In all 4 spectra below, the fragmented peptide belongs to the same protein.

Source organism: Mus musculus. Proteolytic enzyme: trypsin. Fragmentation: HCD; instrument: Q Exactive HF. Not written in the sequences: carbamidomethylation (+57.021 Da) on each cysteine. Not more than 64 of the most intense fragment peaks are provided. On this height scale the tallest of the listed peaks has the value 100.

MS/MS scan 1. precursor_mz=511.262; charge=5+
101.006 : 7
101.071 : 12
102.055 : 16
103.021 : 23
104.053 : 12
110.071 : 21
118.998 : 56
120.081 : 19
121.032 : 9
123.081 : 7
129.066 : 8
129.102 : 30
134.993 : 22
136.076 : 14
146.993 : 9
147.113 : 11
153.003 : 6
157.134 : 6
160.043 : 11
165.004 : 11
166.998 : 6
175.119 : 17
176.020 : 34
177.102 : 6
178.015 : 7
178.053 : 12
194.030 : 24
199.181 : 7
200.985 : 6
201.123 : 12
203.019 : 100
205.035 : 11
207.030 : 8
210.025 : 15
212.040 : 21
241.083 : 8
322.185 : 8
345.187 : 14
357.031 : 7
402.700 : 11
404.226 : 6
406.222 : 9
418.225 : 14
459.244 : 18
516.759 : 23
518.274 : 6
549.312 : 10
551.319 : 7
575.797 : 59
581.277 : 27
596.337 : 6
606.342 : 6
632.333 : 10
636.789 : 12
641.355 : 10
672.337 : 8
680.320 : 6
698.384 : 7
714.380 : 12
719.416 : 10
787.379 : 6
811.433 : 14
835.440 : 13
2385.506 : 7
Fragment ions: 101.071 = imm. Q | 102.055 = imm. E | 110.071 = imm. H | 175.119 = y1 | 345.187 = y6++ | 402.700 = y7++ | 418.225 = b7++ | 459.244 = y8++ | 516.759 = y9++ | 518.274 = b9++ | 575.797 = b10++ | 581.277 = y10++ | 632.333 = b11++ | 636.789 = y11-NH3++ | 641.355 = b5 | 672.337 = y6-NH3 | 698.384 = b6 | 787.379 = y7-NH3 | 835.440 = b7
Interpretation: IRELEGHISDLQEDLDSERAAR
Estimated probability: 99%
Also possible: nothing close

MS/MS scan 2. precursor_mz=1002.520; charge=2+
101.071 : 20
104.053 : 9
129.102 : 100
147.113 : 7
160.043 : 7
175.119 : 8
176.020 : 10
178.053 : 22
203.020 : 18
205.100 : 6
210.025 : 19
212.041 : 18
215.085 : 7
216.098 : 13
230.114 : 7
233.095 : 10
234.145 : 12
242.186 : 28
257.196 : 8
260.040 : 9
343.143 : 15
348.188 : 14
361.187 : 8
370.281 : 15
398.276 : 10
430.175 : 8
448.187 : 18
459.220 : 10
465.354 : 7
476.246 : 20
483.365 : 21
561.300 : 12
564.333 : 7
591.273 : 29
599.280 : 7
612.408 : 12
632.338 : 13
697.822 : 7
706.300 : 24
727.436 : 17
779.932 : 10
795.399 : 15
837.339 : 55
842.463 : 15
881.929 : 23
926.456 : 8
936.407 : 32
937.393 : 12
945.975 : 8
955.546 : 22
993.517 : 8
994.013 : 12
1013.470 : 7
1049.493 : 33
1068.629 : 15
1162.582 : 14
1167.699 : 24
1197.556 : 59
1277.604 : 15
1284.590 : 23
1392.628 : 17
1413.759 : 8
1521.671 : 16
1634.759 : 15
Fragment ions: 101.071 = imm. Q | 104.053 = imm. M | 129.102 = y1-H2O | 147.113 = y1 | 234.145 = y2 | 242.186 = b2 | 257.196 = internal KK | 348.188 = y3 | 370.281 = b3 | 459.220 = y4-NH3 | 465.354 = b4-H2O | 476.246 = y4 | 483.365 = b4 | 591.273 = y5 | 612.408 = b5 | 706.300 = y6 | 727.436 = b6 | 837.339 = y7 | 842.463 = b7 | 881.929 = y15++ | 936.407 = y8 | 945.975 = y16++ | 955.546 = b8 | 993.517 = precursor-H2O++ | 994.013 = precursor-NH3++ | 1049.493 = y9 | 1068.629 = b9 | 1162.582 = y10 | 1167.699 = b10 | 1277.604 = y11 | 1392.628 = y12 | 1413.759 = b12 | 1521.671 = y13 | 1634.759 = y14
Interpretation: IKKLEDDILVMDDQNSK
Estimated probability: 99%
Also possible: nothing close

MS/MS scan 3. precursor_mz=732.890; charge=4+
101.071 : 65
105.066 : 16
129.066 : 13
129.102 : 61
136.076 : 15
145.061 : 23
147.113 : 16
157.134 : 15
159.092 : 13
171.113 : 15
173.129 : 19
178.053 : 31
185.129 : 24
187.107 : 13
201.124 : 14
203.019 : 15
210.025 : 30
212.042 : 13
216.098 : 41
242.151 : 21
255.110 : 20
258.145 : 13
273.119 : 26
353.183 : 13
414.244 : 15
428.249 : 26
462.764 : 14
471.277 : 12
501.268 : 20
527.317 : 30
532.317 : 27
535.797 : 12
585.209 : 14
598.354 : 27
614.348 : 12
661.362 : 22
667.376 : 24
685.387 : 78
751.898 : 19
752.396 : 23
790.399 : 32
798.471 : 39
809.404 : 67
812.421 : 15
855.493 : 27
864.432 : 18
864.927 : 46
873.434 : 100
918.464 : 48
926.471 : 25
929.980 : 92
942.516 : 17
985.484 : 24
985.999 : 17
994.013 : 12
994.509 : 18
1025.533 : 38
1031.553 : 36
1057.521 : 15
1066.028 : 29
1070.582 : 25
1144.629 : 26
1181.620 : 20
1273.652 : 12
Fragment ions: 101.071 = imm. Q | 129.102 = y1-H2O | 145.061 = internal GS | 147.113 = y1 | 157.134 = a2 | 171.113 = internal VA | 173.129 = internal SL-CO | 185.129 = b2 | 201.124 = internal SL | 216.098 = internal SQ | 242.151 = internal QL | 255.110 = internal GSQ-H2O | 258.145 = y2-NH3 | 273.119 = internal GSQ | 414.244 = y3-NH3 | 428.249 = b4 | 462.764 = b10-H2O++ | 527.317 = b5 | 532.317 = y4 | 535.797 = b11++ | 598.354 = b6 | 661.362 = y5 | 667.376 = b7-H2O | 685.387 = b7 | 751.898 = y12++ | 752.396 = y12++ isotope | 790.399 = y6 | 798.471 = b8 | 809.404 = y13++ | 855.493 = b9 | 864.432 = y14-H2O++ | 864.927 = y14-NH3++ | 873.434 = y14++ | 918.464 = y7 | 929.980 = y15++ | 942.516 = b10 | 985.484 = y16-NH3++ | 994.013 = y16++ | 994.509 = y16++ isotope | 1031.553 = y8 | 1057.521 = y18-NH3++ | 1066.028 = y18++ | 1070.582 = b11 | 1144.629 = y9 | 1273.652 = y10
Interpretation: LAKDVASLGSQLQDTQELLQEETRQK
Estimated probability: 99%
Also possible: nothing close

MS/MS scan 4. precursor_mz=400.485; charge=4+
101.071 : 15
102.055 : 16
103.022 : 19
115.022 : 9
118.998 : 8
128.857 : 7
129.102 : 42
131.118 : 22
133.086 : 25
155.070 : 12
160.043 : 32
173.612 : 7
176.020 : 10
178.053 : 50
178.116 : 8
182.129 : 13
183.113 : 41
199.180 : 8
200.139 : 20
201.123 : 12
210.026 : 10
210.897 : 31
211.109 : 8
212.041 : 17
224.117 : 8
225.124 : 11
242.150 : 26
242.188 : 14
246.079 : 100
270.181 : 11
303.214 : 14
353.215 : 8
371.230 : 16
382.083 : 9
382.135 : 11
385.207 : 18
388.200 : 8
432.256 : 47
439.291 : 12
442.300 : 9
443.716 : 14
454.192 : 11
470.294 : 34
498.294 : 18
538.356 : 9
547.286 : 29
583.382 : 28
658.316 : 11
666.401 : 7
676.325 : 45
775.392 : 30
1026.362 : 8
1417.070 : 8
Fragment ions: 101.071 = imm. Q | 102.055 = imm. E | 129.102 = y1-H2O | 242.188 = b2 | 303.214 = y2 | 353.215 = b3-H2O | 371.230 = b3 | 388.200 = y6++ | 432.256 = y3 | 442.300 = a4 | 443.716 = y7-NH3++ | 470.294 = b4 | 547.286 = y4 | 583.382 = b5 | 658.316 = y5-H2O | 676.325 = y5 | 775.392 = y6
Interpretation: LKEVLLQVEDERK
Estimated probability: 99%
Also possible: nothing close

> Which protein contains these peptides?
Myosin-11 (Myh11, O08638).